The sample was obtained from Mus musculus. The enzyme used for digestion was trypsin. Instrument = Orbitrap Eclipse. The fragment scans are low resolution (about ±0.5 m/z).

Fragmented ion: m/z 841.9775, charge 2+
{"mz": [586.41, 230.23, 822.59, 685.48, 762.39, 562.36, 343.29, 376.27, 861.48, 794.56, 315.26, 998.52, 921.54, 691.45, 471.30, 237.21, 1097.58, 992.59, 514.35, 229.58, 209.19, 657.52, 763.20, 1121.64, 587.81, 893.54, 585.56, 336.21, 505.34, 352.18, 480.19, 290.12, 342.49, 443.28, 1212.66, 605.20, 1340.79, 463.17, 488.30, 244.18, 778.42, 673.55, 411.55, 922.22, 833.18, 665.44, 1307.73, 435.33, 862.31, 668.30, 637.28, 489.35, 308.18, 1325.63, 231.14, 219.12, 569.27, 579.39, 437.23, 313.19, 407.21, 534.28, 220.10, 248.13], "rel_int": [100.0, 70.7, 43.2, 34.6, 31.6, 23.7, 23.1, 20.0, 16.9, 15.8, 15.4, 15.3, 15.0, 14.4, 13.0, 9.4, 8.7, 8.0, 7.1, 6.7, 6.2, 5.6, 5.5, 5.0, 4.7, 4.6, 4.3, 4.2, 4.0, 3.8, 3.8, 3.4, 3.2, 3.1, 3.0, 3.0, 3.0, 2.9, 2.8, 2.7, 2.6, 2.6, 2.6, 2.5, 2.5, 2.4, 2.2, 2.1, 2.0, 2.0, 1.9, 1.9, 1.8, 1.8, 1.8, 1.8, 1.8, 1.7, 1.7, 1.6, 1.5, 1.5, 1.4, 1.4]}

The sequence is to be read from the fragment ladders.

The precursor ion (m/z 841.9775, charge 2+) has a neutral mass of 1681.940 Da.

Here is the y series, read from the C-terminus and starting from water plus a proton (19.018):
y1 376.27: +357.25 = K(+229.16)
y2 505.34: +129.07 = E
y3 562.36: +57.02 = G
y4 691.45: +129.09 = E
y5 762.39: +70.94 = A
y6 861.48: +99.09 = V
y7 998.52: +137.04 = H
y8 1097.58: +99.06 = V
y9 1212.66: +115.08 = D
y10 1340.79: +128.13 = Q
Gap from the last y ion to MH+: 342.16 = L/I with the terminal +229.16

b ions: N-terminus first, starting mass one proton (1.007):
b1 343.29: +342.28 = L/I with the terminal +229.16
b2 471.30: +128.01 = Q
b3 586.41: +115.11 = D
b4 685.48: +99.07 = V
b5 822.59: +137.11 = H
b6 921.54: +98.95 = V
b7 992.59: +71.05 = A
b8 1121.64: +129.05 = E
b? 1307.73: +186.09 = a gap, perhaps W, or A + D, or E + G, or S + V
Step from the final b ion to the whole peptide (MH+ - H2O): 357.21 = K(+229.16)

The match is [+229.1629]-LQDVHVAEGEK[+229.1629] (calculated mass 1681.940 Da). The steps do not tell L from I, so the letters chosen there are not shown by the ladders.

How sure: 0.99
Explained peaks:
315.26,a1
343.29,b1
376.27,y1
443.28,a2
471.30,b2
488.30,y2-NH3
505.34,y2
562.36,y3
586.41,b3
657.52,a4
668.30,b4-NH3
685.48,b4
691.45,y4
762.39,y5
763.20,y5 M+1
794.56,a5
822.59,b5
833.18,p-H2O^2
861.48,y6
862.31,y6 M+1
893.54,a6
921.54,b6
992.59,b7
998.52,y7
1097.58,y8
1121.64,b8
1212.66,y9
1307.73,b10
1340.79,y10